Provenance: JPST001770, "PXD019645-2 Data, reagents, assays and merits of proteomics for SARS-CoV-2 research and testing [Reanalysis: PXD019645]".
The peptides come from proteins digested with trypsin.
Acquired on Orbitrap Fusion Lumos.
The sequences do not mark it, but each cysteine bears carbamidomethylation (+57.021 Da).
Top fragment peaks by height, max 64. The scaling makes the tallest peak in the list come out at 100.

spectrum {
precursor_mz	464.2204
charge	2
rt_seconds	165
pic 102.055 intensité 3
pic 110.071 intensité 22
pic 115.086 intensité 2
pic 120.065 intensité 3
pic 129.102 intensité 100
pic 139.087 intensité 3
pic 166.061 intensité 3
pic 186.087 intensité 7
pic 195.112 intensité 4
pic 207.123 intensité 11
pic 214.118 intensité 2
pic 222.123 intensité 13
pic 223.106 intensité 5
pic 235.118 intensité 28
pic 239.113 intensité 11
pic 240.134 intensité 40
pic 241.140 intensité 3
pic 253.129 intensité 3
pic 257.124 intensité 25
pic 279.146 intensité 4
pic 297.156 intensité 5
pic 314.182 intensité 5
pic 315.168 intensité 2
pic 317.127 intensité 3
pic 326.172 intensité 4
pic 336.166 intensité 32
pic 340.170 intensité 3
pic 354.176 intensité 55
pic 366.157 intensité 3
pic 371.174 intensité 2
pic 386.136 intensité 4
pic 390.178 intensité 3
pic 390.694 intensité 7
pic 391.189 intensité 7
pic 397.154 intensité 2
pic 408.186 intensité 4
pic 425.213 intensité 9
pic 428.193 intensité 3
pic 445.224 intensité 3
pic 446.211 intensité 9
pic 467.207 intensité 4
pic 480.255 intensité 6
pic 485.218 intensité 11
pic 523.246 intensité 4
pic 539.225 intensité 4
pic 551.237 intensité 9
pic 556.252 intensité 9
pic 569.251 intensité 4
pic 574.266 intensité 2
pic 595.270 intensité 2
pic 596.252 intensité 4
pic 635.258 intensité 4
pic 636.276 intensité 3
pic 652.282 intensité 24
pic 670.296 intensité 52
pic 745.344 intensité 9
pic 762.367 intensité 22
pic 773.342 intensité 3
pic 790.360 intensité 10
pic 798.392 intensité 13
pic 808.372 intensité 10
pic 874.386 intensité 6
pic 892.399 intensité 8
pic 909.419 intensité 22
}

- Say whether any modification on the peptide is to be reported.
  No modification to report.

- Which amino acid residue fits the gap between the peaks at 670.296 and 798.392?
  Difference 128.096, in line with lysine (K) (residue mass 128.095).

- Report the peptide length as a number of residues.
  Its length is 8 residues.

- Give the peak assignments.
  a1 at 102.055; immonium H at 110.071; y1 at 120.065; GQ internal at 186.087; PH-28 internal at 207.123; PH internal at 235.118; y2-18 at 239.113; b2-18 at 240.134; y2 at 257.124; b3-18 at 297.156; KGQ internal at 314.182; b3 at 315.168; GQM internal at 317.127; b6^2 at 336.166; y3 at 354.176; MPH internal at 366.157; y7-18^2 at 390.694; y7-17^2 at 391.189; b4-18 at 425.213; KGQM internal at 445.224; y4-18 at 467.207; y4 at 485.218; b5-18 at 556.252; b5 at 574.266; y5-18 at 595.270; y5-17 at 596.252; y6-18 at 652.282; y6 at 670.296; b7-18 at 790.360; y7 at 798.392; b7 at 808.372

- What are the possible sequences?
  {"EKGQMPHT": 0.99}

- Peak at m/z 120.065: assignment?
  Peak at m/z 120.065, assigned y1: the last residue (T), charge 1+.

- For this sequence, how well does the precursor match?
  The calculated m/z is 464.2213, so the error is -1.9 ppm.

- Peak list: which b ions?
  b3, b5, b6 and b7.